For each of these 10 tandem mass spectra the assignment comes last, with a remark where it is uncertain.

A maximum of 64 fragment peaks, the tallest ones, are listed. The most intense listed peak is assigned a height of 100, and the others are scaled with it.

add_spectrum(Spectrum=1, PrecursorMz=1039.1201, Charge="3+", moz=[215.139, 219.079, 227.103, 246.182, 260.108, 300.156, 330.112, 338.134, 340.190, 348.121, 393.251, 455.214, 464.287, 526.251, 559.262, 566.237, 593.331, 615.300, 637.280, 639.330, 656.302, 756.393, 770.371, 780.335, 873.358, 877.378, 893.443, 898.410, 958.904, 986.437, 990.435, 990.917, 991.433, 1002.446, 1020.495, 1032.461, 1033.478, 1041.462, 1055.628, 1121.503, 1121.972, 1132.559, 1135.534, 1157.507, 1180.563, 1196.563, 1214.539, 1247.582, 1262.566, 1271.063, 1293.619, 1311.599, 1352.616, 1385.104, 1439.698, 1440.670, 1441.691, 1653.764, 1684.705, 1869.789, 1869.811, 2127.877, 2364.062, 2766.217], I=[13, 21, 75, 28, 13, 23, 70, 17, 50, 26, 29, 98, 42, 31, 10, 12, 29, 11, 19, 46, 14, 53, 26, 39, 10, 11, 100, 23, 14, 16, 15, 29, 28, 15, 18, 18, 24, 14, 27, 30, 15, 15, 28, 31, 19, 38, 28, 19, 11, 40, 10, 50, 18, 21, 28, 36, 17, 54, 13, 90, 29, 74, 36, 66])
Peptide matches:
- MSEPEIDALM(ox)QGQEDEN(deam)GMVHYEAFVK at M+1	80%
- MSEPEIDALM(ox)Q(deam)GQEDENGMVHYEAFVK at M+1	5%
Assigned peaks (first sequence):
m/z 246.182: y2
m/z 393.251: y3
m/z 464.287: y4
m/z 593.331: y5
m/z 756.393: y6
m/z 893.443: y7
m/z 1180.563: y10
m/z 991.433: y17^2
m/z 1121.503: y19^2
m/z 1214.539: y21^2
m/z 1271.063: y22^2
m/z 219.079: b2
m/z 348.121: b3
m/z 873.358: b8
m/z 986.437: b9
m/z 1262.566: y22-17^2
m/z 330.112: b3-18
m/z 300.156: internal IDA
m/z 455.214: internal PEID
m/z 526.251: internal PEIDA
m/z 639.330: internal PEIDAL

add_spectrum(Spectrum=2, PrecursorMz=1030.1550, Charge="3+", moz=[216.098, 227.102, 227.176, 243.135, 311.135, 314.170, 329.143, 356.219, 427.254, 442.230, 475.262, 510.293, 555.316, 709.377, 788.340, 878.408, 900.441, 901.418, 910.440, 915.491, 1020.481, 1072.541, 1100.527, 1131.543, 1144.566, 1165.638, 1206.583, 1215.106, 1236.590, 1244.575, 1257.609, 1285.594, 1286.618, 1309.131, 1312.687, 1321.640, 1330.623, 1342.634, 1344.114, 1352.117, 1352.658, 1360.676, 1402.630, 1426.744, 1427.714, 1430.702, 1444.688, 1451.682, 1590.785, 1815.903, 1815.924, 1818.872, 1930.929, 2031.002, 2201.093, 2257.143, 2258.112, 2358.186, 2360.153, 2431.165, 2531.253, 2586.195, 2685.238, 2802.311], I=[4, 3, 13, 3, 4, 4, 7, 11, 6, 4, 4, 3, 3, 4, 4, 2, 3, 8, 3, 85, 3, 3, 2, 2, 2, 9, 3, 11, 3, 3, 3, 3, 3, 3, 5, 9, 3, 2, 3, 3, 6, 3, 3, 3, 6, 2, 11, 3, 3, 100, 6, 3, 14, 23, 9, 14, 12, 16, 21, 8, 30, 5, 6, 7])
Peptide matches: no confident match

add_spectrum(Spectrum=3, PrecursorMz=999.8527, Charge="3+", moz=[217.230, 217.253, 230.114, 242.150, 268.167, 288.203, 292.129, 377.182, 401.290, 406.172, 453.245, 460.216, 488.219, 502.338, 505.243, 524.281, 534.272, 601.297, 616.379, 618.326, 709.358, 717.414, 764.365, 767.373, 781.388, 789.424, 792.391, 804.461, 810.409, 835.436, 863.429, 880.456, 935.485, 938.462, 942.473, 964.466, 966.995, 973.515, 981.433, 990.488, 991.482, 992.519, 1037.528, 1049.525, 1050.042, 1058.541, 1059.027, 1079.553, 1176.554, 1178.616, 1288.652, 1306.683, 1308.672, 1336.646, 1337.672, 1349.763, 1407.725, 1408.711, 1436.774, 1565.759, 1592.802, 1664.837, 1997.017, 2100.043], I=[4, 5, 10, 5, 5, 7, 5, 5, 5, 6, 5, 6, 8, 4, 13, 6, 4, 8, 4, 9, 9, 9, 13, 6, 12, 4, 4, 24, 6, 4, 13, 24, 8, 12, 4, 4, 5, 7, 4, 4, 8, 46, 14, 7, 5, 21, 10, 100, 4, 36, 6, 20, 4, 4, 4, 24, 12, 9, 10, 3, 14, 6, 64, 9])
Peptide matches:
- QYNVIYVPVAGGAAGQTQVSGMSTNTILR at M+2	99%
Assigned peaks:
m/z 288.203: y2
m/z 401.290: y3
m/z 502.338: y4
m/z 616.379: y5
m/z 804.461: y7
m/z 935.485: y8
m/z 992.519: y9
m/z 1079.553: y10
m/z 1178.616: y11
m/z 1306.683: y12
m/z 1407.725: y13
m/z 1592.802: y15
m/z 1058.541: y22^2
m/z 292.129: b2
m/z 406.172: b3
m/z 505.243: b4
m/z 618.326: b5
m/z 781.388: b6
m/z 880.456: b7
m/z 1288.652: y12-18
m/z 1049.525: y22-18^2
m/z 1050.042: y22-17^2
m/z 488.219: b4-17
m/z 601.297: b5-17
m/z 764.365: b6-17
m/z 863.429: b7-17
m/z 230.114: internal QT
m/z 268.167: internal PVA
m/z 377.182: internal YNV
m/z 453.245: internal PVAGGA

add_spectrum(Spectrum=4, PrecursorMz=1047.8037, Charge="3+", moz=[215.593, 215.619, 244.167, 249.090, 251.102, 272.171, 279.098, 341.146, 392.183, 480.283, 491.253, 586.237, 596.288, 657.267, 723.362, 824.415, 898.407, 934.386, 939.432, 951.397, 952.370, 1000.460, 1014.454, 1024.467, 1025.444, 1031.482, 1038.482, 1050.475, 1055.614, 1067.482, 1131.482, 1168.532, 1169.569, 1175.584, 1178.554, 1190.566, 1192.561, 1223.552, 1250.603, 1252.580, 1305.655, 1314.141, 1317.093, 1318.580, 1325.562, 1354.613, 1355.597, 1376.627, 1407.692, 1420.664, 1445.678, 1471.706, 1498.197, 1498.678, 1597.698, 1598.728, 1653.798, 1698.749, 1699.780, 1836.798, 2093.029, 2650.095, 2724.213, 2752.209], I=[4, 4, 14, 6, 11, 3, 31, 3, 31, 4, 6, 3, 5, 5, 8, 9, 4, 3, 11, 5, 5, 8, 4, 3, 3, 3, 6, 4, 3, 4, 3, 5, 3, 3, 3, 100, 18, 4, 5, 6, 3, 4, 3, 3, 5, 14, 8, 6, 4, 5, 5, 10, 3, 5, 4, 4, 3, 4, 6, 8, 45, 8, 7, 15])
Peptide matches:
- DYIVPSNTEC(cam)YVTGWGETQDTGGEGYLK at M+2	65%
- DYIVPSN(deam)TEC(cam)YVTGWGETQDTGGEGYLK at M+1	20%
The extra dalton could be deamidation or an isotope peak.
Assigned peaks (first sequence):
m/z 480.283: y4
m/z 723.362: y7
m/z 824.415: y8
m/z 939.432: y9
m/z 1067.482: y10
m/z 1168.532: y11
m/z 1354.613: y13
m/z 1597.698: y15
m/z 1698.749: y16
m/z 279.098: b2
m/z 392.183: b3
m/z 491.253: b4
m/z 1050.475: y10-17
m/z 251.102: a2

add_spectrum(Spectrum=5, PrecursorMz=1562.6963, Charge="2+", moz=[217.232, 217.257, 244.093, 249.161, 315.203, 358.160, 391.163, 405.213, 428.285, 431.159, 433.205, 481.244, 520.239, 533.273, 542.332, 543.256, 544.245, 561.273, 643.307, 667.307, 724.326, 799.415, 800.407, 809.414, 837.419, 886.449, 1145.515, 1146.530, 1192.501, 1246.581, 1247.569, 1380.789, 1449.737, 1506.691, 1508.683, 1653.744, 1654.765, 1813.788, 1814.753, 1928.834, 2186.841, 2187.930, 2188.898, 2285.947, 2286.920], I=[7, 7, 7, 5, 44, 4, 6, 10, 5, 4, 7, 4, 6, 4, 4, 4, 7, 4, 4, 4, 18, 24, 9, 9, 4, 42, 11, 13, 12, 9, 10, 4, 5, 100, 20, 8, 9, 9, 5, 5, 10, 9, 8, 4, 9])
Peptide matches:
- YIQDFGIVEEDC(cam)FPYTGSDSPC(cam)NLPAK at M+2	99%
Assigned peaks:
m/z 315.203: y3
m/z 428.285: y4
m/z 542.332: y5
m/z 799.415: y7
m/z 886.449: y8
m/z 1145.515: y11
m/z 1246.581: y12
m/z 1506.691: y14
m/z 1653.744: y15
m/z 1813.788: y16
m/z 1928.834: y17
m/z 2285.947: y20
m/z 405.213: b3
m/z 520.239: b4
m/z 667.307: b5
m/z 724.326: b6
m/z 837.419: b7
m/z 249.161: a2
m/z 809.414: a7
m/z 244.093: internal QD
m/z 358.160: internal VEE
m/z 391.163: internal QDF
m/z 433.205: internal DFGI

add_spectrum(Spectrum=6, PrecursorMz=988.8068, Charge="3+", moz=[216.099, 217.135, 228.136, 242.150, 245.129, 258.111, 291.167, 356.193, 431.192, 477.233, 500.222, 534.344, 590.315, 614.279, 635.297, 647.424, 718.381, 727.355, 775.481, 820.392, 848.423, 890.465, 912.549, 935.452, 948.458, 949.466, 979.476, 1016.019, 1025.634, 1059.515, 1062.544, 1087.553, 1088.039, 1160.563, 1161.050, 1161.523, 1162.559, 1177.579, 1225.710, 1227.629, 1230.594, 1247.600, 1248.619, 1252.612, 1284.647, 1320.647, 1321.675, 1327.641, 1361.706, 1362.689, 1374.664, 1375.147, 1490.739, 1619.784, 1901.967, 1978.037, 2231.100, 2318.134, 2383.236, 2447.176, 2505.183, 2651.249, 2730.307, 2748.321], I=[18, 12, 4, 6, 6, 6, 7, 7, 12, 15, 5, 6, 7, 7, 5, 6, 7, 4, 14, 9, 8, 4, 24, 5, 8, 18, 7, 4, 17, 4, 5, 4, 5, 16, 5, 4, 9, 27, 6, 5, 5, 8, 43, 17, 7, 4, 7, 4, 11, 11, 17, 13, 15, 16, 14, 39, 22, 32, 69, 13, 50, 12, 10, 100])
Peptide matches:
- TNPFGESGGSQSEESEDSILHQLFIVR at M+1	99%
Assigned peaks:
m/z 534.344: y4
m/z 647.424: y5
m/z 775.481: y6
m/z 912.549: y7
m/z 1025.634: y8
m/z 1901.967: y16
m/z 1087.553: y19^2
m/z 2231.100: y20
m/z 2318.134: y21
m/z 2447.176: y22
m/z 1252.612: y23^2
m/z 2651.249: y24
m/z 2748.321: y25
m/z 1374.664: y25^2
m/z 216.099: b2
m/z 2730.307: y25-18
m/z 500.222: b5-17
m/z 431.192: internal PFGE

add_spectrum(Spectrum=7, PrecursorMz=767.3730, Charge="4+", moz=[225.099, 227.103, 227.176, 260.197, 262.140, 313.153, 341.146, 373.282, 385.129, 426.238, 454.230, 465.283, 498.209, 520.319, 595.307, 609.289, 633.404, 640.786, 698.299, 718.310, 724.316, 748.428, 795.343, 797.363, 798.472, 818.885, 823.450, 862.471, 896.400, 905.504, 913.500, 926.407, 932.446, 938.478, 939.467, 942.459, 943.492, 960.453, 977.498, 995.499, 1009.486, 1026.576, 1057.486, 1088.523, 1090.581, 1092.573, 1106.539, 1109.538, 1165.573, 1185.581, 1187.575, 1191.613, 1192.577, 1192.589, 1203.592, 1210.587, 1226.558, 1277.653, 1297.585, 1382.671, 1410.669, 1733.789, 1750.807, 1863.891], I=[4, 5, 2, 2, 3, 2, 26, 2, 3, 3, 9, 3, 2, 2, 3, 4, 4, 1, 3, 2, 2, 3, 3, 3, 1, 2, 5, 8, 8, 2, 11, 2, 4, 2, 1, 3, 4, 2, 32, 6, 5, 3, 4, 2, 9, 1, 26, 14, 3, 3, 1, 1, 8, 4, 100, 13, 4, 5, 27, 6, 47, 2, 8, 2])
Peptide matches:
- SHC(cam)IAEVEK(cam)DAIPENLPPLTADFAEDK	60%
- SHC(cam)IAEVEKD(cam)AIPENLPPLTADFAEDK	15%
The site of the modification is ambiguous.
Assigned peaks (first sequence):
m/z 262.140: y2
m/z 609.289: y5
m/z 724.316: y6
m/z 896.400: y8
m/z 1009.486: y9
m/z 1106.539: y10
m/z 1203.592: y11
m/z 225.099: b2
m/z 385.129: b3
m/z 498.209: b4
m/z 698.299: b6
m/z 797.363: b7
m/z 926.407: b8
m/z 1226.558: b10
m/z 1297.585: b11
m/z 1410.669: b12
m/z 818.885: b14^2
m/z 1750.807: b15
m/z 1863.891: b16
m/z 932.446: b16^2
m/z 1088.523: y10-18
m/z 1185.581: y11-18
m/z 640.786: b11-17^2
m/z 1733.789: b15-17
m/z 1382.671: a12
m/z 227.103: internal PE
m/z 341.146: internal PEN
m/z 454.230: internal IPEN
m/z 595.307: internal PPLTAD

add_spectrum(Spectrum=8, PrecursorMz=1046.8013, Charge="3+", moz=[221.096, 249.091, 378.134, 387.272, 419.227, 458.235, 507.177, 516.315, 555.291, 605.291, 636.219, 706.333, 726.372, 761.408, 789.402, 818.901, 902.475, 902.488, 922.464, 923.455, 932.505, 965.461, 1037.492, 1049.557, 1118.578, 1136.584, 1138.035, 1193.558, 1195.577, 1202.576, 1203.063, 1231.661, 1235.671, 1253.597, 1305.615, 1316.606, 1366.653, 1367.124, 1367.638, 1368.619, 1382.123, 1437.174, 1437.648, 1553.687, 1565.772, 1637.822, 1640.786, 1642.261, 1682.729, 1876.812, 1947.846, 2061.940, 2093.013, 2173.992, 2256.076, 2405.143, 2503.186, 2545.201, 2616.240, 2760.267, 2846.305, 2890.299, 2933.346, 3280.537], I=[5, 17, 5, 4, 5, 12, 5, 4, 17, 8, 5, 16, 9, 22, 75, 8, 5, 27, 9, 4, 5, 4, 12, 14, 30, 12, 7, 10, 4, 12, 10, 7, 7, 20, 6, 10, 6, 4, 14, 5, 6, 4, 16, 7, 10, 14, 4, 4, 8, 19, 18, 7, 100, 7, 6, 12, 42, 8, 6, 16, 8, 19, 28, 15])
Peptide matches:
- M(ox)TEEEVETLLAGHEDAN(deam)GC(cam)INYEELVR	65%
- M(ox)TEEEVETLLAGHEDANGC(cam)IN(deam)YEELVR	10%
The site of the modification is ambiguous.
Assigned peaks (first sequence):
m/z 387.272: y3
m/z 516.315: y4
m/z 922.464: y7
m/z 1195.577: y9
m/z 1367.638: y11
m/z 1553.687: y13
m/z 1682.729: y14
m/z 1876.812: y16
m/z 1947.846: y17
m/z 2173.992: y19
m/z 1138.035: y20^2
m/z 2503.186: y22
m/z 1316.606: y23^2
m/z 2890.299: y25
m/z 249.091: b2
m/z 378.134: b3
m/z 507.177: b4
m/z 636.219: b5
m/z 1193.558: y21-18^2
m/z 221.096: a2

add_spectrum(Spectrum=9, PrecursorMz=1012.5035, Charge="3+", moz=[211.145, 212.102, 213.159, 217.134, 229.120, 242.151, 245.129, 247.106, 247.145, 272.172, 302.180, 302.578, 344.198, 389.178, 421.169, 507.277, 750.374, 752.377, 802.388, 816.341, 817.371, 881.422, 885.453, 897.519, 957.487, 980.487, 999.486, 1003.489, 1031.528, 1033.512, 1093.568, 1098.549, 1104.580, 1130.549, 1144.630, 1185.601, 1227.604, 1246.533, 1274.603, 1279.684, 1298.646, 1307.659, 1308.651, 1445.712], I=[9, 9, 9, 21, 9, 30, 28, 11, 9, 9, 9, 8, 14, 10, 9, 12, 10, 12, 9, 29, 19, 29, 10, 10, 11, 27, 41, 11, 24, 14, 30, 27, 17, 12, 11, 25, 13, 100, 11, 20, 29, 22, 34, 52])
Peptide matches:
- QYEPFYSSFVALSAHYITTVC(cam)GQIPR at M+1	60%
Assigned peaks:
m/z 272.172: y2
m/z 1031.528: y9
m/z 1144.630: y10
m/z 1307.659: y11
m/z 1185.601: y21^2
m/z 421.169: b3
m/z 885.453: y16-17^2
m/z 1298.646: y23-18^2
m/z 1308.651: y11 13C

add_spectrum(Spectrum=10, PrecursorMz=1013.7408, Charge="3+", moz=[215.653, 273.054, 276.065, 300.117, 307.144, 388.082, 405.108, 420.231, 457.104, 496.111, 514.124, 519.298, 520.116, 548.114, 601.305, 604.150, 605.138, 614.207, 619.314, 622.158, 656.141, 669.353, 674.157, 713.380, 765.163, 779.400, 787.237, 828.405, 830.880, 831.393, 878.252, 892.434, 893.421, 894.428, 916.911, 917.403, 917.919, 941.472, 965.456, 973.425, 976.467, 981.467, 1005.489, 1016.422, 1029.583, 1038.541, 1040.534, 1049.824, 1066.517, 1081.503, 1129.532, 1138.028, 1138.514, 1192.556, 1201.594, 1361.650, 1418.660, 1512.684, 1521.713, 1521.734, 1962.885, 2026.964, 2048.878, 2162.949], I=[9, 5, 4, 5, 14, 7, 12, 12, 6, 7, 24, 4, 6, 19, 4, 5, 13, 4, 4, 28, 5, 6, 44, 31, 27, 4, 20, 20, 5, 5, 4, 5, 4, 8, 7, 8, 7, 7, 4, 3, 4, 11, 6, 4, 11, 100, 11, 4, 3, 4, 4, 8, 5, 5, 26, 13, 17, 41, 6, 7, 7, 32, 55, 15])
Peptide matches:
- C(pyrocam)EDC(cam)GC(cam)LLSEGDNQGC(cam)YPLDGHVLC(cam)K	75%
Assigned peaks:
m/z 307.144: y2
m/z 420.231: y3
m/z 519.298: y4
m/z 713.380: y6
m/z 828.405: y7
m/z 941.472: y8
m/z 1038.541: y9
m/z 1201.594: y10
m/z 601.305: y10^2
m/z 1361.650: y11
m/z 1418.660: y12
m/z 830.880: y14^2
m/z 916.911: y16^2
m/z 2048.878: y18
m/z 1081.503: y19^2
m/z 1138.028: y20^2
m/z 273.054: b2
m/z 388.082: b3
m/z 548.114: b4
m/z 605.138: b5
m/z 765.163: b6
m/z 878.252: b7
m/z 1016.422: y18-17^2
m/z 1129.532: y20-17^2
m/z 520.116: a4
m/z 276.065: internal DC(cam)
m/z 405.108: internal EDC(cam)

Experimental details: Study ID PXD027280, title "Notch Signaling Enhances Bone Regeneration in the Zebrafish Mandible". Source organism: Danio rerio. The study asks how Notch signaling affects bone regeneration after mandibular injury in zebrafish, using pharmacological Notch inhibition and conditional transgenic Notch stimulation. Proteomics of the regenerating mandible tissue was used to examine how Notch shapes the metabolic landscape of the callus. The sample was digested using trypsin. The instrument was Q Exactive HF. Fragment m/z values are singly charged equivalents where a charge could be assigned, and as recorded otherwise.